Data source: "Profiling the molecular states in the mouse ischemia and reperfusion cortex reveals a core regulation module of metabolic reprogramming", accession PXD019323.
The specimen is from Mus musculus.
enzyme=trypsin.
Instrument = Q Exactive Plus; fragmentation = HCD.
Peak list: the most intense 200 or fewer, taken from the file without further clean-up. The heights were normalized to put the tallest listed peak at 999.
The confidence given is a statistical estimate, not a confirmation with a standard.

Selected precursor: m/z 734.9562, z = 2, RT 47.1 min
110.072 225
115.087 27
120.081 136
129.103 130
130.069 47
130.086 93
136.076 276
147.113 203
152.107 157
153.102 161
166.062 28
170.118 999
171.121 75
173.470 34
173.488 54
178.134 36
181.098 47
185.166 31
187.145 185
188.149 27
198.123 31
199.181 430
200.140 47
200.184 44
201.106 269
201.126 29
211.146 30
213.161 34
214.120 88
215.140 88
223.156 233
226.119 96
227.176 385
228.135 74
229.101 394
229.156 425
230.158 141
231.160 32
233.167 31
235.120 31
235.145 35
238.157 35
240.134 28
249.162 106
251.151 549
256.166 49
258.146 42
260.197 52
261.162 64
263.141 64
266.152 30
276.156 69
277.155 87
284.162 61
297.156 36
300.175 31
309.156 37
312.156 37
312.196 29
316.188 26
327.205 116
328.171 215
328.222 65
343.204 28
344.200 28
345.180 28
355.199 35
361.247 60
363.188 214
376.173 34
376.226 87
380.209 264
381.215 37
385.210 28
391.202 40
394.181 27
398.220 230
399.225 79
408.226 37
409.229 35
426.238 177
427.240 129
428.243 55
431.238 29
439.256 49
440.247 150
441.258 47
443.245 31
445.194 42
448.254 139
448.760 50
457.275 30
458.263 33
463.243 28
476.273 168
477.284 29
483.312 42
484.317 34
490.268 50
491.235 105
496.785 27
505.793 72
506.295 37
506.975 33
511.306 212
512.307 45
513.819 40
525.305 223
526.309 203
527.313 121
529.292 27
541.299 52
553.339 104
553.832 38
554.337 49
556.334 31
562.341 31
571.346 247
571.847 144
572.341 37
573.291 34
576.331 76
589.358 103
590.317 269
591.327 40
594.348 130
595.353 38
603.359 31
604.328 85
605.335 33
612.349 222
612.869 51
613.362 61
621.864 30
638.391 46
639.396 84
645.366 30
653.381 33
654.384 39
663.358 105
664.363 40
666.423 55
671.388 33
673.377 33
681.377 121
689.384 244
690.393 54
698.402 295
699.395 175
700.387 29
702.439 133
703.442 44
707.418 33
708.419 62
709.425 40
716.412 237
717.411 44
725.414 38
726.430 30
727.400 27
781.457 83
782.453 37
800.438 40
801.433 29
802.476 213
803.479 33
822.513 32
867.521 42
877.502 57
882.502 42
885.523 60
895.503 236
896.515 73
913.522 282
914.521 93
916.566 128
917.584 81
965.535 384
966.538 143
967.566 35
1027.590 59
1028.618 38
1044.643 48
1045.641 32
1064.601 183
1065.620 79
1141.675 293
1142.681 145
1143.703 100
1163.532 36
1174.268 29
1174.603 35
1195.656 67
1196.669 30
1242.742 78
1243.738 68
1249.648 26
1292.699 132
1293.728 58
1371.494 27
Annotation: {"199.181": "a2", "227.176": "b2", "1141.675": "y9", "571.346": "y9^2", "147.113": "y1", "476.273": "y4", "1142.681": "y9 iso1", "571.847": "y9^2 iso1", "702.439": "y6", "129.103": "y1-18", "916.566": "y7", "553.339": "b5", "589.358": "y5", "130.086": "y1-17", "1242.742": "y10", "1243.738": "y10 iso1", "328.222": "b3", "613.362": "y10-17^2", "361.247": "y3", "1027.590": "y8-17", "260.197": "y2", "612.869": "y10-18^2", "554.337": "b5 iso1", "1044.643": "y8", "200.184": "a2 iso1", "703.442": "y6 iso1", "513.819": "y8-18^2", "572.341": "y5-17", "458.263": "y4-18", "653.381": "b11-17^2", "1045.641": "y8 iso1", "562.341": "y9-18^2", "621.864": "y10^2", "726.430": "precursor-17^2", "343.204": "y6-17^2"}
Top candidate: ILTPQK(hib)LLDTLK
Chance of being right: 90%
Modified residues: hydroxyisobutyrylation on K6; Mass error: +4.5 ppm; Intensity explained: 19%; Source protein: Syntaxin-binding protein 1 (Stxbp1, O08599); Position in protein: 572-583; Species: Mus musculus; Measured neutral mass: 1467.898 Da; Termini: one end was not made by the enzyme; Residues the ladder does not order: none